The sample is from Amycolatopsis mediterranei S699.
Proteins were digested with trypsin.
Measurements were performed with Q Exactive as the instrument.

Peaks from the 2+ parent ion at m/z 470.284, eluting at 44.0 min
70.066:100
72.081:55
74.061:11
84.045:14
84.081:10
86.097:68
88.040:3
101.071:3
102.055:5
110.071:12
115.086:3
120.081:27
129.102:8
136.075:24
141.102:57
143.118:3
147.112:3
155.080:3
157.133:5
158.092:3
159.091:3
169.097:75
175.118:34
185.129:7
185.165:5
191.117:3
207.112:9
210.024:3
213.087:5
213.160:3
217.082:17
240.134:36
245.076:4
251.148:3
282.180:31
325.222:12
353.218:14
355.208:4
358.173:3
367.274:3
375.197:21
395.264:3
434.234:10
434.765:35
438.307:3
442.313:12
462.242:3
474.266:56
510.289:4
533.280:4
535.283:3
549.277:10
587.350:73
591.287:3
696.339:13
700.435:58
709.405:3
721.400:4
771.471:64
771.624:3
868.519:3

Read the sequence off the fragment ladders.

The uncharged mass of the precursor at m/z 470.284 (2+) is 938.553 Da.

y ions: C-terminus first, starting mass water plus a proton (19.018):
y1 175.118: +156.100 = R
y3 375.197: +200.079 = a gap (could be A + E, in either order)
y4 474.266: +99.069 = V
y5 587.350: +113.084 = L/I
y6 700.435: +113.085 = L/I
y7 771.471: +71.036 = A
y8 868.519: +97.048 = P
Final y -> MH+: 71.04 = A

Reading the b ions from the N-terminus, with a proton (1.007) as the start:
b2 169.097: +168.090 = a gap (could be A + P, in either order)
b3 240.134: +71.037 = A
b4 353.218: +113.084 = L/I

These singly charged ions give only part of the sequence: APALLV[gap 200.079]R. L is written for L/I.

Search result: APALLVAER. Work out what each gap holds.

The gap of 200.079 is AE, calculated 200.080.
Its calculated mass is 938.555 Da, and the precursor gives 938.553.

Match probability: 0.99
Ions assigned: 70.066 -> imm. P, 72.081 -> imm. V, 84.045 -> imm. E-H2O, 86.097 -> imm. L/I, 102.055 -> imm. E, 141.102 -> a2, 157.133 -> AL-CO internal, 158.092 -> y1-NH3, 169.097 -> b2, 175.118 -> y1, 185.129 -> AL internal, 185.165 -> LV-CO internal, 213.160 -> LV internal, 240.134 -> b3, 282.180 -> PAL internal, 325.222 -> a4, 353.218 -> b4, 358.173 -> y3-NH3, 375.197 -> y3, 395.264 -> PALL internal, 434.765 -> y8++, 474.266 -> y4, 587.350 -> y5, 700.435 -> y6, 771.471 -> y7, 868.519 -> y8